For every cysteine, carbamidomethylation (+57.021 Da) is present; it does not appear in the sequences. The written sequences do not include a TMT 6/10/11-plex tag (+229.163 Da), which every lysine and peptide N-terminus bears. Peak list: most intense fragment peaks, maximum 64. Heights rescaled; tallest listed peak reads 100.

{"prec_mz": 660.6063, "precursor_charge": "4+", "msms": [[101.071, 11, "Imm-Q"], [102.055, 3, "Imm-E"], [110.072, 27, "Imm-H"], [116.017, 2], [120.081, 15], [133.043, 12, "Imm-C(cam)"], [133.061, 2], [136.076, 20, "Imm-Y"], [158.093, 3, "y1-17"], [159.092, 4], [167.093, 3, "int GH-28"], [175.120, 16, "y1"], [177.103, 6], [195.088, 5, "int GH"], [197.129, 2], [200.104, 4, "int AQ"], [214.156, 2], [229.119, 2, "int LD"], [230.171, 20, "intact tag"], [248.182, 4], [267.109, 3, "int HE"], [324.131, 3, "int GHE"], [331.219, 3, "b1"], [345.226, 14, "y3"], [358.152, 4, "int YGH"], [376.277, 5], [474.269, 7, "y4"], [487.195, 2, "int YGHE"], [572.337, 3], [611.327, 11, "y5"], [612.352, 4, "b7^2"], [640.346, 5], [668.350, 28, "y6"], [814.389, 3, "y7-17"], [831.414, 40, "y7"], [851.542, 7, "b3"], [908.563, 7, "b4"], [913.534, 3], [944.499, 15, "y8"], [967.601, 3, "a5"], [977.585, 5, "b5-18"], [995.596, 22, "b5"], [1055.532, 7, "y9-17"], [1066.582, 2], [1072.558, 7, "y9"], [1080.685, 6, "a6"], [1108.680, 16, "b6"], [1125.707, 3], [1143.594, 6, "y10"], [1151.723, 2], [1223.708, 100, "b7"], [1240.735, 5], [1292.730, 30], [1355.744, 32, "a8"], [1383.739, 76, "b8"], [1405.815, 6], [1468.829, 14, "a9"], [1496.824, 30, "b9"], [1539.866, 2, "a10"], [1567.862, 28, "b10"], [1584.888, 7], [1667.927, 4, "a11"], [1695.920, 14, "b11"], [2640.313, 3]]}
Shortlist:
1) TYKGSLDCLAQIYGHEGLR 0.99
Elemental formula: C111[13C]8H189N29[15N]2O34S | Theoretical neutral mass: 2638.3943 Da | Explained intensity: 85% | Backbone bonds with an ion: 16 of 18 | Species: Homo sapiens | Stretches of unproven order: Y2-K3, G17-L18

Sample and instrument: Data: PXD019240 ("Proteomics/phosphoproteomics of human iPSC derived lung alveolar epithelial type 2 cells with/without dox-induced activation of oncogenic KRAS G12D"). In terms of species, the sample is from Homo sapiens. The peptides result from digestion with trypsin. Note that the instrument was Q Exactive HF-X. Charge deconvolution was applied to those fragments whose charge was readable.